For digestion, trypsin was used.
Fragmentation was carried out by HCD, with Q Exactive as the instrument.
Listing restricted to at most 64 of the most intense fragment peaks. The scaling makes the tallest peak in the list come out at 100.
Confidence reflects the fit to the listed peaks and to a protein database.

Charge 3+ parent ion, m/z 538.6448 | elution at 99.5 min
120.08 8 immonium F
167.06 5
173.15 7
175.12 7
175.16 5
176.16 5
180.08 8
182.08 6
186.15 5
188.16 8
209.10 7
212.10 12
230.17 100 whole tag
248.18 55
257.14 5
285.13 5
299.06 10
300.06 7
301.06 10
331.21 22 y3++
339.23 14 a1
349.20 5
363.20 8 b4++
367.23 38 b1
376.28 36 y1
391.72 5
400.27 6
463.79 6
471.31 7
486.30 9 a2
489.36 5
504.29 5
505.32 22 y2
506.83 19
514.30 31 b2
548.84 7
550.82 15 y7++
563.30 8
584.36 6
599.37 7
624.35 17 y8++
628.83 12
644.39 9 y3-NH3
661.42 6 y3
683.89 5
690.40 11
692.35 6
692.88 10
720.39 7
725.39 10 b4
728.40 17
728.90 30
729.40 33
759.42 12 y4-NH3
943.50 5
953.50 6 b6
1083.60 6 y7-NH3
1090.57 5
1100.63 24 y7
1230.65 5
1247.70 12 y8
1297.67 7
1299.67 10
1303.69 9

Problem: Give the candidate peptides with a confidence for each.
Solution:
1. (tmt)-HFPNIDREK(tmt), probability 99%

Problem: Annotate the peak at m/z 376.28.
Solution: The ion observed at m/z 376.28 is y1. It represents the last residue (K), charge 1+.